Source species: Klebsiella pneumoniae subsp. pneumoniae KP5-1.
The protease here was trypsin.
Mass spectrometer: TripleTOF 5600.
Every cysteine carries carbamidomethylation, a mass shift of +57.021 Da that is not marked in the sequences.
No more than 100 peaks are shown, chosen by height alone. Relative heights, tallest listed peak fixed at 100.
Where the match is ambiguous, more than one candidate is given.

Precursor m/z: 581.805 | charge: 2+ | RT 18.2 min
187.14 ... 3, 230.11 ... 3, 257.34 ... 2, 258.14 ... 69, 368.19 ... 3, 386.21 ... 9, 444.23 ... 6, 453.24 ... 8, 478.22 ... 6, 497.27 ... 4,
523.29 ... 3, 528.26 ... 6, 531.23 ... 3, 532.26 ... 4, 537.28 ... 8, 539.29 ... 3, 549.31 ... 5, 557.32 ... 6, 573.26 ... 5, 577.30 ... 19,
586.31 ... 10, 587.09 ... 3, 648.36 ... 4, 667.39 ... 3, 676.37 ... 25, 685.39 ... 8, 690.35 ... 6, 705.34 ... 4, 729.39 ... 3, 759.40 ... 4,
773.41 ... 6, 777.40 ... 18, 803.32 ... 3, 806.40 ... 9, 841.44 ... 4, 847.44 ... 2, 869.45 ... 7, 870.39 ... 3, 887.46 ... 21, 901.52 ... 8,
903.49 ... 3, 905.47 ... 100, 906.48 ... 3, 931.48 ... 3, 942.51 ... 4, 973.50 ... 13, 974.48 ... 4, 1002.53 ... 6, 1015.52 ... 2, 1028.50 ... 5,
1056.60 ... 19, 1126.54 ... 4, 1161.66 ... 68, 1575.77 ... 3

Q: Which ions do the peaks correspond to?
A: 258.14 (y3); 386.21 (y4); 586.31 (y6); 685.39 (y7); 942.51 (y9); 478.22 (b4); 577.30 (b5); 676.37 (b6); 777.40 (b7); 905.47 (b8); 453.24 (b8^2); 1002.53 (b9); 537.28 (b10^2); 368.19 (y4-H2O); 667.39 (y7-H2O); 759.40 (b7-H2O); 887.46 (b8-H2O); 444.23 (b8-H2O^2); 549.31 (a5); 230.11 (internal TQ); 906.48 (b8 13C)

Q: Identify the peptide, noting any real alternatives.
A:
1. GYKEVVTQPAA	99%

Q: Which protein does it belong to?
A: Outer membrane protein A (ompA_2, A0A377W8M2), residues 165 to 175; number of other genes with the same peptide: 1.

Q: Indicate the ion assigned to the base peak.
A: m/z 905.47 is b8: the first 8 residues (GYKEVVTQ), charge 1+.

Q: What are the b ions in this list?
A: b4, b5, b6, b7, b8, b9 and b10.

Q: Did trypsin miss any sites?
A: 1, namely after K3.